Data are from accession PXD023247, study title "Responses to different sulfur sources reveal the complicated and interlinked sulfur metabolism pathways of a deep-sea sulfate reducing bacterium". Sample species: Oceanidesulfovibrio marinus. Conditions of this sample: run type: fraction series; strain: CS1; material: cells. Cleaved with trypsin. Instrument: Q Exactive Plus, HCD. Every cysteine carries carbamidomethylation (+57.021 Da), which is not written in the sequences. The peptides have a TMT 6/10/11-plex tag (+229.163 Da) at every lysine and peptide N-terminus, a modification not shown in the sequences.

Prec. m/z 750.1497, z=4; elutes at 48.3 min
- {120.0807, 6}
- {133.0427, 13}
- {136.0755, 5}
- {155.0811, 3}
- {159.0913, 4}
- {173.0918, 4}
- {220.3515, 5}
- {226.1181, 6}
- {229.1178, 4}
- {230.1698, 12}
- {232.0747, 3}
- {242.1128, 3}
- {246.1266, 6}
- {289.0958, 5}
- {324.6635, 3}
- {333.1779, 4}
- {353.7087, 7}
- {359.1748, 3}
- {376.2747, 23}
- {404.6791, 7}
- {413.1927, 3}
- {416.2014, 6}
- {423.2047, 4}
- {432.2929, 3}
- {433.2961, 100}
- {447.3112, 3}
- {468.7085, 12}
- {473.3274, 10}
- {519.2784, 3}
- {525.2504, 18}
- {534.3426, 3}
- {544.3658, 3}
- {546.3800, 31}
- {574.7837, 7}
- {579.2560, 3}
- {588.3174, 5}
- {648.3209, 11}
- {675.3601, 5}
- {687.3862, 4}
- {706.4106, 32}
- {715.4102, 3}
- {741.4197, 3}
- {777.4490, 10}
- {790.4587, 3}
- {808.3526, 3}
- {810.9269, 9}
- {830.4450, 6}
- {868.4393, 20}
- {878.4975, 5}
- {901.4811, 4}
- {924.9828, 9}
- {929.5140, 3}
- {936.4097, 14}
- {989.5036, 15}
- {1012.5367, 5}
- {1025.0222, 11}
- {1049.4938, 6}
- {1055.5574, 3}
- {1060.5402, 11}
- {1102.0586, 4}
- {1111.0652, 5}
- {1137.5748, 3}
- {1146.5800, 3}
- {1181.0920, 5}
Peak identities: 133.04 is imm(C(cam)), 155.08 is int AT-H2O, 173.09 is int AT, 229.12 is int DI, 230.17 is intact tag, 232.07 is int AC, 289.10 is int CQ, 353.71 is y4(2+), 376.27 is y1, 433.30 is y2, 519.28 is b3, 546.38 is y3, 588.32 is int DKD, 648.32 is b4, 687.39 is int VDKD, 706.41 is y4, 777.45 is y5, 808.35 is b5, 810.93 is b10(2+), 868.44 is b11(2+), 878.50 is y6, 924.98 is b12(2+), 936.41 is b6, 989.50 is b13(2+), 1025.02 is b14(2+), 1049.49 is b7, 1060.54 is b15(2+), 1102.06 is b16-H2O(2+), 1111.07 is b16(2+), 1137.57 is b17-H2O(2+), 1146.58 is b17(2+)
Peptide matches: {"GMTECQLVDKDIEAATACLGK": 0.99}
Molecular formula: C118[13C]12H220N29[15N]3O41S3; Monoisotopic mass: 2996.5590 Da; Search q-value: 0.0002